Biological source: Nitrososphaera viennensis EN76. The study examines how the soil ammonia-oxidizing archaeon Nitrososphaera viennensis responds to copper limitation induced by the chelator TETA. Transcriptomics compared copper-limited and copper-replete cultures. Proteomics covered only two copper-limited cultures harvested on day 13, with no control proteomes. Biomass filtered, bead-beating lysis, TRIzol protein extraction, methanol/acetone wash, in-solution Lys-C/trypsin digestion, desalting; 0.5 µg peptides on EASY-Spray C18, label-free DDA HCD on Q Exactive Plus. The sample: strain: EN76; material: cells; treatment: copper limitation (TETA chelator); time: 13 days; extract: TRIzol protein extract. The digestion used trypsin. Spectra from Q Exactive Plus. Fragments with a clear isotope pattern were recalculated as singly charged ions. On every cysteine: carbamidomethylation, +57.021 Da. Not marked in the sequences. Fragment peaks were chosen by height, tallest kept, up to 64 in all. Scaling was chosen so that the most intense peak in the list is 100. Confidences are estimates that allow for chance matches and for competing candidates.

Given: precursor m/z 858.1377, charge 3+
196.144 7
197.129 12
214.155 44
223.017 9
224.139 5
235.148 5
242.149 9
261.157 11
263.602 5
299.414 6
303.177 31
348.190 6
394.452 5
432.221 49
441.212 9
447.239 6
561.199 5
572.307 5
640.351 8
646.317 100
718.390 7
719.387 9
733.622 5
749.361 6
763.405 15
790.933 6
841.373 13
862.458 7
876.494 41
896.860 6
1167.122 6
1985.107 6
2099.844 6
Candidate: QLFSLFLPKDFNFVITSKWNK
Estimated probability: 0.90
Calculated mass: 2571.3890 Da
Precursor mass error: +0.9 ppm
Cleavages seen: 6 of 20
From protein: Multifunctional fusion protein (rpoA, A0A060HJ87)
Protein positions: 607-627
Labelled peaks: 261.16 [y2+ +NK] | 447.24 [y3+ +W] | 763.41 [y6+ +TSK] | 876.49 [y7+ +I] | 862.46 [y14++] | 242.15 [b2+ +QL] | 224.14 [b2-H2O+] | 572.31 [b5-NH3+] | 718.39 [b6-H2O+] | 719.39 [b6-NH3+] | 214.16 [a2+] | 348.19 [internal LFS] | 749.36 [internal PKDFNF]